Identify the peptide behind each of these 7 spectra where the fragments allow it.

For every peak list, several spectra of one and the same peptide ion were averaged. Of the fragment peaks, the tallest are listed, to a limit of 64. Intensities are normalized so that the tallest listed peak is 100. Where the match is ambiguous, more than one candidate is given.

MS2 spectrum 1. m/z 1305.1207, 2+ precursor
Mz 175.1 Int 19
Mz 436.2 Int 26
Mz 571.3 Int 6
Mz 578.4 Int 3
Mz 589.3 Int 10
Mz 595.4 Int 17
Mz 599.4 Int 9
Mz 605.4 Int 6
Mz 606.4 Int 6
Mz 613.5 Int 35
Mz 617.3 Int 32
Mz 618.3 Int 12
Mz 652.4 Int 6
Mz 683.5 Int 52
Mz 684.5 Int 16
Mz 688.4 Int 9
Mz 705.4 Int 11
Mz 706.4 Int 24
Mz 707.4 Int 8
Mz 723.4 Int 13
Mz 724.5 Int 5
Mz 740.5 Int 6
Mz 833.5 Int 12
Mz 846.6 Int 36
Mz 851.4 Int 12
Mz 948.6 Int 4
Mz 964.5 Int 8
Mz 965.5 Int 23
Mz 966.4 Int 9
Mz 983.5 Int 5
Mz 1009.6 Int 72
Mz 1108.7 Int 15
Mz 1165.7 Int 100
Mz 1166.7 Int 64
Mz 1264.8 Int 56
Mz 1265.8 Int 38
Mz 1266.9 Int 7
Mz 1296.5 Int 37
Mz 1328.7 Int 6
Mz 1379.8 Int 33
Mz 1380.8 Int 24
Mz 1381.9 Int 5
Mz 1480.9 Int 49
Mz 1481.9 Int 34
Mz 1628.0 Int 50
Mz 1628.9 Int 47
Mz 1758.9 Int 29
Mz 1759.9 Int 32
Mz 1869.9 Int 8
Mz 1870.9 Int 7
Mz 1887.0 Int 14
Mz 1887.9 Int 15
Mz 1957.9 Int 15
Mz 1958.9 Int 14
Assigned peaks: 175.1 (y1 +R); 683.5 (y7); 846.6 (y8 +Y); 1009.6 (y9 +Y); 1108.7 (y10 +V); 1165.7 (y11 +G); 1264.8 (y12 +V); 1379.8 (y13 +D); 1480.9 (y14 +T); 1628.0 (y15 +F); 1758.9 (y16 +M); 1887.0 (y17 +Q); 1957.9 (y18 +A); 652.4 (b6); 723.4 (b7 +A); 851.4 (b8 +Q); 595.4 (y6-NH3); 1869.9 (y17-NH3); 705.4 (b7-H2O); 706.4 (b7-NH3); 833.5 (b8-H2O); 964.5 (b9-H2O); 965.5 (b9-NH3); 1328.7 (b12-NH3); 1296.5 (prec-H2O 2+); 684.5 (y7 13C); 707.4 (b7-NH3 13C); 724.5 (b7 13C); 966.4 (b9-NH3 13C); 1166.7 (y11 13C); 1265.8 (y12 13C); 1380.8 (y13 13C); 1481.9 (y14 13C); 1628.9 (y15 13C); 1759.9 (y16 13C); 1870.9 (y17-NH3 13C); 1887.9 (y17 13C); 1958.9 (y18 13C)
Candidate peptides:
#1 QGDTSYAQMFTDVGVYYAPGAVLR - 99%

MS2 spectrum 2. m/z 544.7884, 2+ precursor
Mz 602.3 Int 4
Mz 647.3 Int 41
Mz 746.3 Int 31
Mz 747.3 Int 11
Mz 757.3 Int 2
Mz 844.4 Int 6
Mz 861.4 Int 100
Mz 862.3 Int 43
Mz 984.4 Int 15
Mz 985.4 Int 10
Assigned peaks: 647.3 (y6); 746.3 (y7 +V); 861.4 (y8 +D); 844.4 (y8-NH3); 747.3 (y7 13C); 862.3 (y8 13C)
Candidate peptides:
#1 NIDVANTVSR - 90%

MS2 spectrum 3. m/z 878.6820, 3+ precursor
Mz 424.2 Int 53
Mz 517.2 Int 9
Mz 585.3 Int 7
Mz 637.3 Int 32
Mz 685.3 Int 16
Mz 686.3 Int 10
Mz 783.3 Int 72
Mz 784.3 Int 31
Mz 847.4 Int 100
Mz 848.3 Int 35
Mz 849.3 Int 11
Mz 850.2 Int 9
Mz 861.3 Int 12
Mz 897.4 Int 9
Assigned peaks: 637.3 (y5); 847.4 (y7 +PL); 424.2 (y7 2+); 861.3 (y16 2+); 685.3 (b6); 783.3 (b7-NH3); 897.4 (b9-NH3); 784.3 (b7-NH3 13C); 848.3 (y7 13C)
Candidate peptides:
#1 M[Oxidation]HQTGNDGGGDDGDDADLPLM[Oxidation]DEAR - 60%

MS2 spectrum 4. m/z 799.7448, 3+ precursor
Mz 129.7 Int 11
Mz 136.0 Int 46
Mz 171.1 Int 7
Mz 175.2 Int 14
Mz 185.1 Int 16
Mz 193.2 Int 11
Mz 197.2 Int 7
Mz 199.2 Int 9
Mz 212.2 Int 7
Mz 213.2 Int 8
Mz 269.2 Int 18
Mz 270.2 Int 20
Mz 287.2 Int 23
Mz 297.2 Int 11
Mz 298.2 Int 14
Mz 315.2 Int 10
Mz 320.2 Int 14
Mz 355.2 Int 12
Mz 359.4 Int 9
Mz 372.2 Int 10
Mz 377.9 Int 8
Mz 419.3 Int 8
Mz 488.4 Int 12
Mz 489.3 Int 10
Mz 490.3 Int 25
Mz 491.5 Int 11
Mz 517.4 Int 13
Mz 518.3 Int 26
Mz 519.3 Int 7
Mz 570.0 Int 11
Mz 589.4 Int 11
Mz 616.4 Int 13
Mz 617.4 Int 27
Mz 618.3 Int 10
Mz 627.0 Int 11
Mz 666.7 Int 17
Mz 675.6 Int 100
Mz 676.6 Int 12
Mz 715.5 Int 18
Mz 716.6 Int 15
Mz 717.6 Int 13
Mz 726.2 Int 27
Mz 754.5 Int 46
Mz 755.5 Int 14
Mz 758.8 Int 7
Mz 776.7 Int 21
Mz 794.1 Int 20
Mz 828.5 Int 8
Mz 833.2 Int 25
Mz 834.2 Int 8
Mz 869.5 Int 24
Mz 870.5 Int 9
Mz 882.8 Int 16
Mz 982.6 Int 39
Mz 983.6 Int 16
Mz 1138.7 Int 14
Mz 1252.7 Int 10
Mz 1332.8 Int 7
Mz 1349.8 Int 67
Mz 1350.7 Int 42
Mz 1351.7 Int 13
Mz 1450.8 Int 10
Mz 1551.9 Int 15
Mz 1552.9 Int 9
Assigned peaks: 175.2 (y1 +R); 359.4 (y3 +AI); 488.4 (y4 +E); 617.4 (y5 +E); 754.5 (y6 +H); 377.9 (y6 2+); 869.5 (y7 +D); 982.6 (y8 +L); 1138.7 (y10 +GV); 570.0 (y10 2+); 1252.7 (y11 +N); 627.0 (y11 2+); 1349.8 (y12 +P); 675.6 (y12 2+); 1450.8 (y13 +T); 726.2 (y13 2+); 1551.9 (y14 +T); 776.7 (y14 2+); 833.2 (y15 2+ +I); 882.8 (y16 2+ +V); 315.2 (b2 +QW); 372.2 (b3 +G); 171.1 (y3-H2O 2+); 1332.8 (y12-NH3); 297.2 (b2-H2O); 298.2 (b2-NH3); 355.2 (b3-NH3); 517.4 (b4-H2O); 616.4 (b5-H2O); 715.5 (b6-H2O); 828.5 (b7-H2O); 287.2 (a2); 518.3 (b4-NH3 or y14 3+); 794.1 (prec-H2O 3+); 136.0 (imm(Y)); 618.3 (y5 13C); 755.5 (y6 13C); 870.5 (y7 13C); 983.6 (y8 13C); 1350.7 (y12 13C); 1552.9 (y14 13C)
Candidate peptides:
#1 QWGYVVITTPNGVLDHEEAIR - 99%

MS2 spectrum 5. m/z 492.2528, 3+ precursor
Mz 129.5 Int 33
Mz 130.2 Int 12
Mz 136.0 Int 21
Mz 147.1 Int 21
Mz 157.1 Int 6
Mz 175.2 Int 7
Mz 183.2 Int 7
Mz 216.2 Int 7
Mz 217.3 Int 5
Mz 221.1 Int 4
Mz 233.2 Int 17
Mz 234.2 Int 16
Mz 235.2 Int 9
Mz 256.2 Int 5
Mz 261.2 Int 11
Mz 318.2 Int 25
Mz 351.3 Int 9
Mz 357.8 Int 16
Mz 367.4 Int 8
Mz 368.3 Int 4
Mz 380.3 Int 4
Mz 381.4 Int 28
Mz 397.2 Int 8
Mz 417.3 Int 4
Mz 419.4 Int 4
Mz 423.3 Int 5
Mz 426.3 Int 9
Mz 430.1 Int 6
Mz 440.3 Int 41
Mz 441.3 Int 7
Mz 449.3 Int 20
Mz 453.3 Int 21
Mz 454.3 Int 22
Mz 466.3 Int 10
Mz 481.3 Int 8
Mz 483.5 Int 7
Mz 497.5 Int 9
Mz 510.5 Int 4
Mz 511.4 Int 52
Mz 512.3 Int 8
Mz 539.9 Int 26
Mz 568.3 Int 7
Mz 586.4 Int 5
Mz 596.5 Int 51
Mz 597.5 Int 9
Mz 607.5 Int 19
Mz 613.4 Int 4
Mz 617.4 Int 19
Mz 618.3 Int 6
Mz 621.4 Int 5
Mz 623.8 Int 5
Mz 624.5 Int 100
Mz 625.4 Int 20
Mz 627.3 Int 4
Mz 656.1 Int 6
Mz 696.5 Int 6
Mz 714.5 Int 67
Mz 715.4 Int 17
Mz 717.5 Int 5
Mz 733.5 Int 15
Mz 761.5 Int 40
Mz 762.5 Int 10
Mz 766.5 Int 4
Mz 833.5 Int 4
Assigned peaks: 147.1 (y1 +K); 234.2 (y2 +S); 397.2 (y3 +Y); 454.3 (y4 +G); 617.4 (y5 +Y); 714.5 (y6 +P); 357.8 (y6 2+); 426.3 (y7 2+ +H); 440.3 (b4); 256.2 (b5 2+ +A); 761.5 (b7 +LH); 381.4 (b7 2+); 539.9 (b10 2+ +PYG); 621.4 (b11 2+ +Y); 130.2 (y1-NH3); 216.2 (y2-H2O); 380.3 (y3-NH3); 696.5 (y6-H2O); 833.5 (y7-H2O); 423.3 (b4-NH3); 511.4 (b5 or b9 2+); 624.5 (b6 or y11 2+); 441.3 (b4 13C); 618.3 (y5 13C); 715.4 (y6 13C); 762.5 (b7 13C)
Candidate peptides:
#1 RAPDALHPYGYSK - 99%

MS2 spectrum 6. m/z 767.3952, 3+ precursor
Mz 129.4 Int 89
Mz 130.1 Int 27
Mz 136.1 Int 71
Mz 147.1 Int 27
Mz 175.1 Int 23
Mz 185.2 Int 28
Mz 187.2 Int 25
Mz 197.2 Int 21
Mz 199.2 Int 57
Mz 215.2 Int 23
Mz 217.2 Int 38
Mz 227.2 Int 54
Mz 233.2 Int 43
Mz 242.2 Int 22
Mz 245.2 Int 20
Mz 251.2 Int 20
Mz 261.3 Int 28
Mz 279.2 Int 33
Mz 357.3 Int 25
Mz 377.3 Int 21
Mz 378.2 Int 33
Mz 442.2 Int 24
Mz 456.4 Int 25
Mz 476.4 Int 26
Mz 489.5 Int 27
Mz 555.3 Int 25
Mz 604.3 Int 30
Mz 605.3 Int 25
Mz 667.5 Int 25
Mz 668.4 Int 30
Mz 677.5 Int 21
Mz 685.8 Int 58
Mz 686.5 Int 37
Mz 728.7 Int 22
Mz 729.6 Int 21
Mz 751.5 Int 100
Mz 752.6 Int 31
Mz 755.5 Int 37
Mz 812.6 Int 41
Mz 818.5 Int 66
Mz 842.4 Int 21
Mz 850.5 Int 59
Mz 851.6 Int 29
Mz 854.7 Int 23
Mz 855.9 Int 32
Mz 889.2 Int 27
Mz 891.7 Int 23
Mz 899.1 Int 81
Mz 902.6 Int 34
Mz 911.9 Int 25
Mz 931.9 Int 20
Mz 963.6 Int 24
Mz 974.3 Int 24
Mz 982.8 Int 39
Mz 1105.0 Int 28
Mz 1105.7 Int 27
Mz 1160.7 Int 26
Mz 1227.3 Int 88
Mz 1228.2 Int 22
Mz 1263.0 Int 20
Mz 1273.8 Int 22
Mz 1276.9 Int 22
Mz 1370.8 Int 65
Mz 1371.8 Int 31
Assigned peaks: 175.1 (y1 +R); 456.4 (y4 +HGS); 555.3 (y5 +V); 668.4 (y6 +L); 755.5 (y7 +S); 378.2 (y7 2+); 902.6 (y8 +F); 1273.8 (y12); 1370.8 (y13 +P); 685.8 (y13 2+); 227.2 (b2 +LL); 489.5 (b4 +VY); 604.3 (b5 +D); 982.8 (b17-H2O 2+); 199.2 (a2); 245.2 (y2-NH3 or b4 2+); 136.1 (imm(Y)); 1371.8 (y13 13C)
Candidate peptides:
#1 LLVYDYYPNGSLFSLVHGSR - 99%

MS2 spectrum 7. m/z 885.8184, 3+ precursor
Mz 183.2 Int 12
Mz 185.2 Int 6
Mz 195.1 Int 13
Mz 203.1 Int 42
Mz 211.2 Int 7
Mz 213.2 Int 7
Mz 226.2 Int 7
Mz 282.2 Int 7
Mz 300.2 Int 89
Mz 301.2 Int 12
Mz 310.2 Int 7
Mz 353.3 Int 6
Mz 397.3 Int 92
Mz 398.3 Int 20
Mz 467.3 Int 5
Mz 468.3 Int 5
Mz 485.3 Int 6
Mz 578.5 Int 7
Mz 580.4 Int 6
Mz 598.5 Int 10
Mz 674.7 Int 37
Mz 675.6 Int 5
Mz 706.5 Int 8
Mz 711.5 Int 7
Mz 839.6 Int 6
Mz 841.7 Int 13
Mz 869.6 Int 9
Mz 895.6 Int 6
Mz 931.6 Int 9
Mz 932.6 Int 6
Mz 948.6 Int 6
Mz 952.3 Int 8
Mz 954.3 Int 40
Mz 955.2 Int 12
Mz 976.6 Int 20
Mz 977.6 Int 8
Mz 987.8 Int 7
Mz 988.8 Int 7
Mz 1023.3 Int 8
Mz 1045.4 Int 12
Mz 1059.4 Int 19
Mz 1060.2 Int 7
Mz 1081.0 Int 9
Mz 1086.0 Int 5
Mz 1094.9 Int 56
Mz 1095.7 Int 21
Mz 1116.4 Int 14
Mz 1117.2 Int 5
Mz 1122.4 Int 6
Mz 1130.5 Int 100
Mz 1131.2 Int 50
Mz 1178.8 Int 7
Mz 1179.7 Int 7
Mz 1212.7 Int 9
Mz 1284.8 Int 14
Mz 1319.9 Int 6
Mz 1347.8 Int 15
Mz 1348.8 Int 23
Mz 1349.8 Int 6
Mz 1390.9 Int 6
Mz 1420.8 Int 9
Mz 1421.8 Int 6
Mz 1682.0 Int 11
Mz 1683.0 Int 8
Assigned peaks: 203.1 (y2 +PS); 300.2 (y3 +P); 397.3 (y4 +P); 485.3 (b5); 598.5 (b6 +L); 711.5 (b7 +L); 839.6 (b8 +Q); 976.6 (b9 +H); 1319.9 (b12 +PFV); 1390.9 (b13 +A); 1682.0 (b16 +GPH); 841.7 (b16 2+); 954.3 (b18 2+ +PQ); 1059.4 (b20 2+ +PL); 1094.9 (b21 2+ +A); 1130.5 (b22 2+ +A); 1178.8 (b23 2+ +P); 185.2 (y2-H2O); 282.2 (y3-H2O); 467.3 (b5-H2O); 580.4 (b6-H2O); 948.6 (a9); 398.3 (y4 13C); 977.6 (b9 13C); 1683.0 (b16 13C)
Candidate peptides:
#1 LTAAQLLQHPFVAGPHPQPLAAPPPS - 99%

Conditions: Sample organism: Zea mays. Method used for fragmentation: HCD. Low-resolution MS/MS; allow 0.5 m/z on fragment masses.